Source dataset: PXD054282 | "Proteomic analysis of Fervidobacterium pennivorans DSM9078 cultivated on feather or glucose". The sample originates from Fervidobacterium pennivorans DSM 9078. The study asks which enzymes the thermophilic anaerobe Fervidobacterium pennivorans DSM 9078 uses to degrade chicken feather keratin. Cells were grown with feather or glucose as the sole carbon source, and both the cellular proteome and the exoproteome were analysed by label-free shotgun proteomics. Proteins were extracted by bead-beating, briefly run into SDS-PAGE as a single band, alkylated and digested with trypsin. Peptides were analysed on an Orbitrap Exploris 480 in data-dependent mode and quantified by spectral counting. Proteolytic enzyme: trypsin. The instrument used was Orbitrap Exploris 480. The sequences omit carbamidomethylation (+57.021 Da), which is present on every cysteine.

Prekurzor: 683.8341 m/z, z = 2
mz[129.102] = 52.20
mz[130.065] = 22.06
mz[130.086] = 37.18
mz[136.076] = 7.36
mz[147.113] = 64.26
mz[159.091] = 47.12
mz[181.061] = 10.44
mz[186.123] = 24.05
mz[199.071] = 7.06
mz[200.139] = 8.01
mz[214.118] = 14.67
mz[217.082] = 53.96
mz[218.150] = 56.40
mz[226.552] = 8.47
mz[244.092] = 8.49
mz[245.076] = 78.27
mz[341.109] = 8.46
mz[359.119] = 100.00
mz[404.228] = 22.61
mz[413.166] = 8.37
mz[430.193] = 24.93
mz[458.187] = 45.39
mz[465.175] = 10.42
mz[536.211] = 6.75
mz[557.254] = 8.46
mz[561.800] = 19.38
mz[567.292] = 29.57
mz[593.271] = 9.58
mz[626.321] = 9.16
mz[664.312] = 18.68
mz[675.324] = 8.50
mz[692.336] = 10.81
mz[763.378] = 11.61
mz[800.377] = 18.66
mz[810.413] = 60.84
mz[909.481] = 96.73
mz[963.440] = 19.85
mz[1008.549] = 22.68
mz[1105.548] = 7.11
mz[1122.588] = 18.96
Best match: DENVVKDYWAK (prob. 99%)
Mods: none
Molecular formula: C62H91N15O20
Monoisotopic mass: 1365.6565 Da
Explained intensity: 92%
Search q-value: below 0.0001
Taxon: Fervidobacterium pennivorans
Observed mass: 1365.654 Da
Peptide ends: one end was not made by the enzyme
Ion assignments:
147.113  y1
218.150  y2
404.228  y3
567.292  y4
810.413  y6
909.481  y7
1008.549  y8
1122.588  y9
561.800  y9++
626.321  y10++
245.076  b2
359.119  b3
458.187  b4
557.254  b5
800.377  b7
963.440  b8
129.102  y1-H2O
130.086  y1-NH3
200.139  y2-H2O
664.312  y5-H2O
341.109  b3-H2O
217.082  a2
430.193  a4
675.324  precursor-NH3++
186.123  internal NV-CO
214.118  internal NV
244.092  internal EN
465.175  internal DYW
536.211  internal DYWA
593.271  internal KDYW
136.076  imm Y
159.091  imm W